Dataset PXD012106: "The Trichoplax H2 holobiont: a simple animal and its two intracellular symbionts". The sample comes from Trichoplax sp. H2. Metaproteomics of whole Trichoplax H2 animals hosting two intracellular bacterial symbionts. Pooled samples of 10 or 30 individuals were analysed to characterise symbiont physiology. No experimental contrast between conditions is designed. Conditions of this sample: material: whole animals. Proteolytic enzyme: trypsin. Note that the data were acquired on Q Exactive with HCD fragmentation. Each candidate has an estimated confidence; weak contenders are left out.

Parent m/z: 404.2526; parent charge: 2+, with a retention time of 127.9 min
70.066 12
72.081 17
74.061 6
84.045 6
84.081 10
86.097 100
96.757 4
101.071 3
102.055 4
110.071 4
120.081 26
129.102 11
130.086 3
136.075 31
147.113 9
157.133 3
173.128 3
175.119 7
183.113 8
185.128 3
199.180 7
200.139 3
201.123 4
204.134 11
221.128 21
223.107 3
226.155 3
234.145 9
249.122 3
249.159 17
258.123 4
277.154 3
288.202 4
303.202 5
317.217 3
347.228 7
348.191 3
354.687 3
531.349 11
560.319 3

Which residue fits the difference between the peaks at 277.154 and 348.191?
Observed difference: 71.037. Matching residue: alanine (A). Residue mass: 71.037.

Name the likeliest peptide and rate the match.
LYAILSK (99%)

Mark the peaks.
84.081 (Imm-K-NH3); 86.097 (Imm-L/I); 129.102 (y_1-H2O); 130.086 (y_1-NH3); 136.075 (Imm-Y); 147.113 (y_1); 157.133 (int AI-CO); 173.128 (int LS-CO); 183.113 (int LS-H2O); 185.128 (int AI); 201.123 (int LS); 234.145 (y_2); 249.159 (a_2); 277.154 (b_2); 347.228 (y_3); 348.191 (b_3); 531.349 (y_5)

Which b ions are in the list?
b2 and b3.

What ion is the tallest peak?
The peak at m/z 86.097 is Imm-L/I: the immonium ion of leucine or isoleucine.

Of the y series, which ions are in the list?
y1, y2, y3 and y5.